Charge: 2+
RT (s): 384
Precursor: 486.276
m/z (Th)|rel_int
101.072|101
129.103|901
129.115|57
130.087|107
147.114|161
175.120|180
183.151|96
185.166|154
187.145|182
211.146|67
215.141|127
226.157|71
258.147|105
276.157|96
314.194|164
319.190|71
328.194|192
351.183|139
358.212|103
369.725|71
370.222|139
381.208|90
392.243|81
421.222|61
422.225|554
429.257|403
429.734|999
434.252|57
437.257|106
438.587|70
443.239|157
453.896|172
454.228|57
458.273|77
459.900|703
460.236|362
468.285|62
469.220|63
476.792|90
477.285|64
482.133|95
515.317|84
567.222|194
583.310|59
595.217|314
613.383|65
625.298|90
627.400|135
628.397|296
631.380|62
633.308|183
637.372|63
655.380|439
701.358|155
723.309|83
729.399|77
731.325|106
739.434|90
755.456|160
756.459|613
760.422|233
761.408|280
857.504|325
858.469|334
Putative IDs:
#1 LPKEVEEK (99%)
Modifications: none
Intensity explained: 30%
Bonds covered: 6 of 7
Protein match: Lon protease (lon, A0A8S0WDQ5)
Protein's organism: Acididesulfobacillus acetoxydans
Residues the ladder does not order: V5-E6
Labelled peaks: y1-H2O (129.103) | y1-NH3 (130.087) | y1 (147.114) | a2 (183.151) | b2 (211.146) | y2-H2O (258.147) | y2 (276.157) | y6++ (381.208) | y7-NH3++ (421.222) | y7++ (429.734) | b4 (468.285) | internal PKEVE (583.310) | y5 (633.308) | y6 (761.408) | y7 (858.469)

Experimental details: Sample organism: Acididesulfobacillus acetoxydans. Experimental condition: strain: DSM 29876; material: cells; medium: anoxic basal medium with glycerol and yeast extract; time: mid-exponential phase; treatment: sulfate as electron acceptor (20 mM sulfate). Proteins were subjected to digestion with trypsin. Fragmentation: HCD; instrument: Orbitrap Exploris 480.